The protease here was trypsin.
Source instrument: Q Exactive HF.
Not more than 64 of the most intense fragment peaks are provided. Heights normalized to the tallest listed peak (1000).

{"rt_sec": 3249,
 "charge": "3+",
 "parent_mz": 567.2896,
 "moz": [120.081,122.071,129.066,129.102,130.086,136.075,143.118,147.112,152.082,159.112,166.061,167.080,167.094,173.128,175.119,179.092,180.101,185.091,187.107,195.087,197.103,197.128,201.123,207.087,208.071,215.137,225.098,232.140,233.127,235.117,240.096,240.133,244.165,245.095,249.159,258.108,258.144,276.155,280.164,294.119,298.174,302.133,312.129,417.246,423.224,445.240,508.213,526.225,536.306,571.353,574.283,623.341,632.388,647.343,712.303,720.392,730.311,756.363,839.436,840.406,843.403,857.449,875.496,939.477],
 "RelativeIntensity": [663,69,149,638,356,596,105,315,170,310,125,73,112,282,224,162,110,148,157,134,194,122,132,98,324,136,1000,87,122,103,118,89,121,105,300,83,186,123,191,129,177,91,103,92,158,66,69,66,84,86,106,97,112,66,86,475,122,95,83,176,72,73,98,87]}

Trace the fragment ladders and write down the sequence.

In neutral form, the 3+ precursor at m/z 567.2896 has a mass of 1698.847 Da.

The y ladder begins at 19.018 (water plus a proton) and is read from the C-terminus:
y1 147.112: +128.094 = K
y2 276.155: +129.043 = E
y3 423.224: +147.069 = F
y4 536.306: +113.082 = L/I
y5 623.341: +87.035 = S
y6 720.392: +97.051 = P
y7 857.449: +137.057 = H
Last y -> MH+ (whole peptide): 842.41 = an unread stretch

b-ion series, N-terminus onward, starting at 1.007 (a proton):
b2 225.098: +224.091 = a mass that would fit H + S
b3 312.129: +87.031 = S
b5 526.225: +214.096 = a mass that would fit D + V
b7 730.311: +204.086 = a mass that would fit F + G
b8 843.403: +113.092 = L/I

That gives {224.091}S{214.096}{204.086}LHPSLFEK; these steps do not settle the rest. I and L are not distinguished.

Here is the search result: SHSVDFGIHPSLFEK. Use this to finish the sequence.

SH accounts for the 224.091 gap (calc. 224.091).
VD accounts for the 214.096 gap (calc. 214.095).
FG accounts for the 204.086 gap (calc. 204.090).
The whole peptide comes to 1698.837 Da, against 1698.847 measured.

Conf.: 0.90
Explained peaks: imm F at 120.081, y1-H2O at 129.102, y1-NH3 at 130.086, y1 at 147.112, a2 at 197.103, b2-H2O at 207.087, b2 at 225.098, y2-H2O at 258.144, y2 at 276.155, int PSL-H2O at 280.164, b3-H2O at 294.119, int PSL at 298.174, int SVD at 302.133, b3 at 312.129, y3 at 423.224, int PSLF at 445.240, b5-H2O at 508.213, b5 at 526.225, y4 at 536.306, int PSLFE at 574.283, y5 at 623.341, b7-H2O at 712.303, y6 at 720.392, b7 at 730.311, y7-H2O at 839.436, b8 at 843.403, y7 at 857.449